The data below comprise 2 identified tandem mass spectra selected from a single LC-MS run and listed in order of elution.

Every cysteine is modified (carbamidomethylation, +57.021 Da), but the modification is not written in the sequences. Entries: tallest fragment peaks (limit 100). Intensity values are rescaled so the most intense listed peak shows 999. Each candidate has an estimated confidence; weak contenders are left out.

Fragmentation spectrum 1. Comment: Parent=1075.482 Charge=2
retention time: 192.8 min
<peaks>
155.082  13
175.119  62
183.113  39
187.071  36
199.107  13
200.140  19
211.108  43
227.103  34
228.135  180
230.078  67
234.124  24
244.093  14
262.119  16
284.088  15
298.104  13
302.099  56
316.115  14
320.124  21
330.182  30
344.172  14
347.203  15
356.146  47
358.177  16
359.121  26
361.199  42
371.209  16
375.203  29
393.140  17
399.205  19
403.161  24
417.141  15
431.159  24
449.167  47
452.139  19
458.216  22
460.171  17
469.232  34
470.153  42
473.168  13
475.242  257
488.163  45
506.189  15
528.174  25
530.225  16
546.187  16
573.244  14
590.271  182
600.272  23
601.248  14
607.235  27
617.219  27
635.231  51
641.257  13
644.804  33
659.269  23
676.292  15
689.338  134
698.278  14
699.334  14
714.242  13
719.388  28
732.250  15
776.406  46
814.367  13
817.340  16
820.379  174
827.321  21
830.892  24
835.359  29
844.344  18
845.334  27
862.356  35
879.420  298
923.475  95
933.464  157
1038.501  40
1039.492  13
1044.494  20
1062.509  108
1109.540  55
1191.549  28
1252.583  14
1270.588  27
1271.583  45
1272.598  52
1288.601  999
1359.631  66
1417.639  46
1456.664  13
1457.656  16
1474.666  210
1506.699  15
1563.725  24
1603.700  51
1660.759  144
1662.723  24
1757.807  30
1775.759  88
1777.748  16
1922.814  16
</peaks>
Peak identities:
175.119  y1+ +R
361.199  y2+ +W
475.242  y3+ +N
590.271  y4+ +D
689.338  y5+ +V
820.379  y6+ +M
933.464  y7+ +L
1062.509  y8+ +E
1191.549  y9+ +E
1288.601  y10+ +P
644.804  y10++
1417.639  y11+ +E
1474.666  y12+ +G
1603.700  y13+ +E
1775.759  y15+ +N[+0.9840]G
1922.814  y16+ +F
228.135  b2+ +LN
375.203  b3+ +F
676.292  b6+ +N[+0.9840]GE
862.356  b8+ +GE
344.172  y2-NH3+
458.216  y3-NH3+
573.244  y4-NH3+
1044.494  y8-H2O+
1270.588  y10-H2O+
1271.583  y10-NH3+
1456.664  y12-H2O+
211.108  b2-NH3+
358.177  b3-NH3+
530.225  b5-NH3+
659.269  b6-NH3+
844.344  b8-H2O+
845.334  b8-NH3+
200.140  a2+
187.071  internal-GE
199.107  internal-EP-CO
227.103  internal-EP
230.078  internal-DN
234.124  internal-NF-CO
244.093  internal-GEG
262.119  internal-NF
284.088  internal-N[+0.9840]GE-H2O
298.104  internal-EGE-H2O
302.099  internal-N[+0.9840]GE
316.115  internal-EGE
320.124  internal-FN[+0.9840]G
356.146  internal-EPE
359.121  internal-N[+0.9840]GEG
449.167  internal-FN[+0.9840]GE
469.232  internal-PEEL
600.272  internal-PEELM
699.334  internal-PEELMV
1457.656  y12-H2O+ isotope
Peptide call: LNFN[+0.9840]GEGEPEELMVDNWR
How sure: 99%
Alternative assignments: none found
Modified residues: deamidation on N4; Elemental formula: C93H136N24O33S; Intensity explained: 69%; Measured neutral mass: 2148.949 Da

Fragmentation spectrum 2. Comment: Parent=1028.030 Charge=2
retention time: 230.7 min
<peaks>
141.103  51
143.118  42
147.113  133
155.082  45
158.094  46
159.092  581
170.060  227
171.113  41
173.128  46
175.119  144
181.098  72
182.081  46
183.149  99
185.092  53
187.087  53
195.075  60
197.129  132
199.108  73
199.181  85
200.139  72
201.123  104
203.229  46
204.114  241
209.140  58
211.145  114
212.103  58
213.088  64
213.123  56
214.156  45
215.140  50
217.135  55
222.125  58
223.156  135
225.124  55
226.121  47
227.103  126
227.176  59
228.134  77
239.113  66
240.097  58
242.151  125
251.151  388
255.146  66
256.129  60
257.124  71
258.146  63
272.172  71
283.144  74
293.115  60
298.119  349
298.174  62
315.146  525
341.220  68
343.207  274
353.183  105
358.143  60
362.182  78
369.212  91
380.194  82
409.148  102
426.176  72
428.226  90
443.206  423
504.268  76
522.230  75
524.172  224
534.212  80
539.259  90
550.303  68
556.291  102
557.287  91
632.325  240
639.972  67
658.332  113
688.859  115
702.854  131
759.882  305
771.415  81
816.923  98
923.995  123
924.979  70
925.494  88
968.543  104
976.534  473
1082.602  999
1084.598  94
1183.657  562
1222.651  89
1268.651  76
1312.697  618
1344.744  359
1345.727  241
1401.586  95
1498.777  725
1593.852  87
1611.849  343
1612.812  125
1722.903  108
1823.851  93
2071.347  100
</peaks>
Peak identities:
175.119  y1+ +R
272.172  y2+ +P
343.207  y3+ +A
658.332  y5+ +WE
771.415  y6+ +L
1082.602  y9+ +PTL
1183.657  y10+ +T
1312.697  y11+ +E
1498.777  y12+ +W
1611.849  y13+ +L
315.146  b2+ +WQ
443.206  b3+ +Q
556.291  b4+ +L
158.094  y1-NH3+
255.146  y2-NH3+
1593.852  y13-H2O+
1722.903  y14-NH3+
925.494  y15-H2O++
298.119  b2-NH3+
426.176  b3-NH3+
539.259  b4-NH3+
171.113  internal-TP-CO
181.098  internal-TP-H2O
197.129  internal-TL-H2O
199.108  internal-TP
199.181  internal-LL-CO
214.156  internal-QL-CO
215.140  internal-TL
227.176  internal-LL
242.151  internal-QL
257.124  internal-QQ
159.092  immonium W
Peptide call: WQQLWETPTLLWEAPR with an M+1 precursor
How sure: 90%
Alternative assignments: none found
Modified residues: none; Elemental formula: C98H140N24O25; Intensity explained: 50%; Measured neutral mass: 2054.045 Da (M+1 peak)

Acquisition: This one is from Homo sapiens. Sample details: material: colon mucosa biopsy (sigmoid); clinical group: healthy control; method: nanoLC C18, Q Exactive Plus, positive DDA, label-free. The protein sample was treated with trypsin for digestion. Fragmentation by HCD.